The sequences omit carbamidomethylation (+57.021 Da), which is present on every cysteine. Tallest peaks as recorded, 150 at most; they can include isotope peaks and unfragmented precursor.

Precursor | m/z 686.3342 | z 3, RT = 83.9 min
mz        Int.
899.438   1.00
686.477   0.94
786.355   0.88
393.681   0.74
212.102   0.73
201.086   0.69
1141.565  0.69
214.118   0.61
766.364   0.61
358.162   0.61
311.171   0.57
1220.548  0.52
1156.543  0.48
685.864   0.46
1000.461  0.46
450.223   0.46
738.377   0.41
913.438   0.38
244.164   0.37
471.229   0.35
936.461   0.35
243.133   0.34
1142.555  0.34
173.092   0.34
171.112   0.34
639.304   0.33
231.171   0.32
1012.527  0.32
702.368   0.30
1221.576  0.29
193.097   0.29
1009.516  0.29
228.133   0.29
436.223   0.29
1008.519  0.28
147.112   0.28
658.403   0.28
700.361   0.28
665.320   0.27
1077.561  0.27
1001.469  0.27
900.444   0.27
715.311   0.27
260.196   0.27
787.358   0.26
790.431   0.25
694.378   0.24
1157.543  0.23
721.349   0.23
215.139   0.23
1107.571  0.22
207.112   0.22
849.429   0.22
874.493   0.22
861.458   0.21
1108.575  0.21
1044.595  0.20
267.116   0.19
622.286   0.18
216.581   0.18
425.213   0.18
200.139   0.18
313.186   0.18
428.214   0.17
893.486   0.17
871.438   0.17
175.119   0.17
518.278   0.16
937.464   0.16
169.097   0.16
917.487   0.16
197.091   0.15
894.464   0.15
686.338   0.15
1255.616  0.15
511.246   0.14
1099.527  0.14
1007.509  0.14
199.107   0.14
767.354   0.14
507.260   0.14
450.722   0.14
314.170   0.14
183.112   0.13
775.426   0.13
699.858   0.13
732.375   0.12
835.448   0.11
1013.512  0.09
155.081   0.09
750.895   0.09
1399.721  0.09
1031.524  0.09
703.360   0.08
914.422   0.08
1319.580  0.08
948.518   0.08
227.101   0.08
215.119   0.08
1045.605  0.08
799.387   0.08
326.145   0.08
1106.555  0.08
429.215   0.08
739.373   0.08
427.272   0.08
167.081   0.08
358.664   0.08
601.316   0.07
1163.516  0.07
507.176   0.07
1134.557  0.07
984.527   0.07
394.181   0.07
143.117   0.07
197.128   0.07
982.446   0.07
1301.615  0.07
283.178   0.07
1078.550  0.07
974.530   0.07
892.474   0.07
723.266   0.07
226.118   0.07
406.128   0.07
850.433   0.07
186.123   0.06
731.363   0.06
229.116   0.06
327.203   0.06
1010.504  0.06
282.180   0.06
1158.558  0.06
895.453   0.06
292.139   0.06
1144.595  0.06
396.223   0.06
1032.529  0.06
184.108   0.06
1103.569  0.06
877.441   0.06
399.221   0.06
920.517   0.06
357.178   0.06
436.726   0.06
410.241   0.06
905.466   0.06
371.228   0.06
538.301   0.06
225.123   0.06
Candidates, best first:
1. AEINPNVVGYSFTM[Oxidation]EEIK, 0.99
PTMs: oxidation on M14
Monoisotopic mass: 2055.9823 Da
Precursor error: -0.7 ppm
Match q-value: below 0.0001
Observed mass: 2055.981 Da
Residues the ladder does not order: A1-E2, P5-N6
Ion assignments: 147.112 -> y(1), 173.092 -> a(2), 201.086 -> b(2), 260.196 -> y(2), 311.171 -> internal PNV, 313.186 -> internal NVV, 314.170 -> b(3), 326.145 -> internal NPN, 357.178 -> internal EIN, 371.228 -> y(3)-H2O, 406.128 -> internal M[Oxidation]EE, 410.241 -> internal PNVV, 425.213 -> internal NPNV, 428.214 -> b(4), 429.215 -> b(4) 13C, 507.176 -> internal TM[Oxidation]EE, 507.260 -> b(5)-H2O, 518.278 -> y(4), 601.316 -> y(5)-CH4SO, 622.286 -> b(6)-NH3, 639.304 -> b(6), 665.320 -> y(5), 702.368 -> y(6)-CH4SO, 721.349 -> b(7)-NH3, 738.377 -> b(7), 739.373 -> b(7) 13C, 766.364 -> y(6), 849.429 -> y(7)-CH4SO, 850.433 -> y(7)-CH4SO 13C, 877.441 -> b(9)-NH3, 894.464 -> b(9), 913.438 -> y(7), 936.461 -> y(8)-CH4SO, 937.464 -> y(8)-CH4SO 13C, 982.446 -> y(8)-H2O, 1000.461 -> y(8), 1001.469 -> y(8) 13C, 1099.527 -> y(9)-CH4SO, 1156.543 -> y(10)-CH4SO, 1157.543 -> y(10)-CH4SO 13C, 1163.516 -> y(9), 1220.548 -> y(10), 1255.616 -> y(11)-CH4SO, 1301.615 -> y(11)-H2O

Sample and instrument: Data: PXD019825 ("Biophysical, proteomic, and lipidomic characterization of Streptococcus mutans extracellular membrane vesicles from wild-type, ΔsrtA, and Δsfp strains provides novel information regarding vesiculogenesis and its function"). Species: Streptococcus mutans serotype C. Digestion of the proteins employed trypsin. The instrument in this experiment was Q Exactive HF.